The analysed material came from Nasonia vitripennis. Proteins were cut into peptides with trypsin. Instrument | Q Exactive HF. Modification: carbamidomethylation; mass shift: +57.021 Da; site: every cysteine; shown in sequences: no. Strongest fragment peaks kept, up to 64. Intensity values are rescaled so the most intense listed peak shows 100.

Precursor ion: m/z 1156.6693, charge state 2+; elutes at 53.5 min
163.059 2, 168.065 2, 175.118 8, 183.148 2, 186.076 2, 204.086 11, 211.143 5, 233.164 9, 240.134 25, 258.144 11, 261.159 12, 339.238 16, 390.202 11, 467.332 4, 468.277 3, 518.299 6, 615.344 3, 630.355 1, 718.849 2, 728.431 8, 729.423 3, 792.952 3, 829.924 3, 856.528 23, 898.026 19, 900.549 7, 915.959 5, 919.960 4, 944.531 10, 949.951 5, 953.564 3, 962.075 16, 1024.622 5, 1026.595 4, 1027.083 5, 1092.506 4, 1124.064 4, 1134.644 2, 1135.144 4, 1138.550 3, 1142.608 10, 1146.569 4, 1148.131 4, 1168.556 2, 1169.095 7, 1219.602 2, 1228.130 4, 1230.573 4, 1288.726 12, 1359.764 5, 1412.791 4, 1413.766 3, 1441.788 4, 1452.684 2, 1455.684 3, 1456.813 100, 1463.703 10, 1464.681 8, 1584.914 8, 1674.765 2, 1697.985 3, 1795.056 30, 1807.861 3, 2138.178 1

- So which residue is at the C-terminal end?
  Arginine [R].

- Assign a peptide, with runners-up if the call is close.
  FIEKPLKPAPYQPVTTTIIR
Match confidence: confident, 99%

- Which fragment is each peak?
  175.118 y1; 183.148 int(PL-CO); 211.143 int(PL); 233.164 a2; 240.134 int(EK-H2O); 258.144 int(EK); 261.159 b2; 339.238 int(KPL); 390.202 b3; 467.332 int(KPLK); 468.277 int(IEKP); 518.299 b4; 615.344 b5; 728.431 b6; 792.952 y14 2+; 856.528 b7; 898.026 y16 2+; 900.549 y8; 962.075 y17 2+; 1024.622 b9; 1026.595 y18 2+; 1288.726 y11; 1359.764 y12; 1412.791 b12; 1456.813 y13; 1584.914 y14; 1697.985 y15; 1795.056 y16

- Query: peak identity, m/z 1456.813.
  The peak at m/z 1456.813 is assigned to y13, which represents the last 13 residues (PAPYQPVTTTIIR), charge 1+.

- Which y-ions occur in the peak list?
  y1, y8, y11, y12, y13, y14, y15, y16, y17 and y18.